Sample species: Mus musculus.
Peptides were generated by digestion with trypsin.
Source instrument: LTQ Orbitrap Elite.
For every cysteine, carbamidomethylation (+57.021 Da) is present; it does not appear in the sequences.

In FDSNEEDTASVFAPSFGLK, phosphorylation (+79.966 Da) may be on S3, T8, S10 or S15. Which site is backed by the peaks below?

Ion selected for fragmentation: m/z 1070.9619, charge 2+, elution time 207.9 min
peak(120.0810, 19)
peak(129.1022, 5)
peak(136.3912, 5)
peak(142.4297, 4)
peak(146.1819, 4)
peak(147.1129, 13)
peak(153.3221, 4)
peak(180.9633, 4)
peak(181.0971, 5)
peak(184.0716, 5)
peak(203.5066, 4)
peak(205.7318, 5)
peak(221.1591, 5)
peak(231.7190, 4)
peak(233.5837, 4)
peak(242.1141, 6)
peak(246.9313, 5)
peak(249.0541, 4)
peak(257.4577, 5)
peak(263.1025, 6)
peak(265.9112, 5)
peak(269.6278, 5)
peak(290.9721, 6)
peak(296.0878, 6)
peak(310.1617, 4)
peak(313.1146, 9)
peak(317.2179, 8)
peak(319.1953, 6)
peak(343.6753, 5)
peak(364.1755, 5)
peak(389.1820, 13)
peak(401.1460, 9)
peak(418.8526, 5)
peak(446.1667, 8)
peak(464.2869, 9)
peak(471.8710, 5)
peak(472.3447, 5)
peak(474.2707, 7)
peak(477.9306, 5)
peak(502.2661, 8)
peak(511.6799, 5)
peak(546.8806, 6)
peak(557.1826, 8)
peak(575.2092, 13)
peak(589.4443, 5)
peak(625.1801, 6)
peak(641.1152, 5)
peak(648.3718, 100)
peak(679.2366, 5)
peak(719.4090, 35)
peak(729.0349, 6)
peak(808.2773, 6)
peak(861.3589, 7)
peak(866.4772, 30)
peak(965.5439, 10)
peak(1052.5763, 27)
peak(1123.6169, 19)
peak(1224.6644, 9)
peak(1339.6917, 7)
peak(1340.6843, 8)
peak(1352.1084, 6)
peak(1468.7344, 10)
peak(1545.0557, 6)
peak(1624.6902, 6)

The location is S3: FDS[+79.9663]NEEDTASVFAPSFGLK. Compatible with y12 at 1224.6644, y13 at 1339.6917 and y14 at 1468.7344: S3. Not compatible: T8. Placement on S3 fits y10 at 1052.5763, y11 at 1123.6169 and y14 at 1468.7344; placement on S10 does not. Putting the modification on S3 matches y6 at 648.3718, y7 at 719.4090 and y8 at 866.4772; putting it on S15 does not.

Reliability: 99%
Ions assigned: 648.3718 y6, 719.4090 y7, 866.4772 y8, 1052.5763 y10, 1123.6169 y11, 120.0810 Imm-F, 147.1129 y1, 389.1820 PSFG internal, 575.2092 b5-H3PO4, 965.5439 y9, 1468.7344 y14, 1224.6644 y12, 464.2869 y4, 317.2179 y3, 1340.6843 y13 13C, 446.1667 b4-H3PO4, 502.2661 PSFGL internal, 474.2707 y9-H2O^2, 1339.6917 y13, 263.1025 b2, 129.1022 y1-H2O